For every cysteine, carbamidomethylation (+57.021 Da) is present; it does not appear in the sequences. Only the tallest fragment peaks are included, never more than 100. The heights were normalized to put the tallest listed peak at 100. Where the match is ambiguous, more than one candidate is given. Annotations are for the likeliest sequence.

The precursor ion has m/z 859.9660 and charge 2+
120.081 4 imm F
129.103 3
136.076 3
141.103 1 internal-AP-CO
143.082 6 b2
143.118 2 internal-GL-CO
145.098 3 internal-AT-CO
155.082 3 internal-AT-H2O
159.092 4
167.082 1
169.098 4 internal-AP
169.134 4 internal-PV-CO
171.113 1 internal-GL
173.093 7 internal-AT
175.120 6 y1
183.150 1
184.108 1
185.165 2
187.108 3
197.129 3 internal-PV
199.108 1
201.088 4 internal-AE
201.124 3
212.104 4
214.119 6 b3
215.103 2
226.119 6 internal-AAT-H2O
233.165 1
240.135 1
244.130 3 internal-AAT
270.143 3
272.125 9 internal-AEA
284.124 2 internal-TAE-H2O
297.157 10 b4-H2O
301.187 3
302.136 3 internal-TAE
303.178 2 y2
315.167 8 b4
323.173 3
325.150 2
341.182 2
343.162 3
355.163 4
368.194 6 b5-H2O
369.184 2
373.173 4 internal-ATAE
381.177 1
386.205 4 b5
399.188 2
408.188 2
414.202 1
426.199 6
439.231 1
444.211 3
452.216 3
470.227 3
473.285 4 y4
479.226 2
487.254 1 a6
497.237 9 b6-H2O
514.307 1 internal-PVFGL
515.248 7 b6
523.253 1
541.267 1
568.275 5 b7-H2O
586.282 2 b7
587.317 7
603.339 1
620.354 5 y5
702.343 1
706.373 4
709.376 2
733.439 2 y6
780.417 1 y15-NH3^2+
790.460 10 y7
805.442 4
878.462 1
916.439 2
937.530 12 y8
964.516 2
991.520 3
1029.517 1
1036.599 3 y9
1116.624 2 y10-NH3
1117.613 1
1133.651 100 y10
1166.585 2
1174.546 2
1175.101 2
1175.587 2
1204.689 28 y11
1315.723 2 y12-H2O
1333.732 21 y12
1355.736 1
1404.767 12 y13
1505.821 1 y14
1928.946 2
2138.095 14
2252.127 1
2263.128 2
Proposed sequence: AAATAEAPVFGLFGIQR, firm
Chemical formula: C79H123N21O22
Calculated monoisotopic mass: 1717.9152 Da
Precursor mass error: +1.3 ppm
Bond coverage: 14 of 16
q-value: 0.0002
Protein match: FG-GAP repeat protein (SRIMR7_08830, A0ABY3YWD1)
Position in protein: 70-86
Protein's organism: Streptomyces rimosus

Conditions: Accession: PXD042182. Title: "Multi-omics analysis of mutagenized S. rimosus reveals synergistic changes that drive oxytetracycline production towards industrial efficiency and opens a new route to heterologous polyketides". The specimen is from Streptomyces rimosus subsp. rimosus. Protease: trypsin. MS/MS acquired on Q Exactive HF. Fragment peaks have been charge-reduced to 1+ wherever their charge could be determined.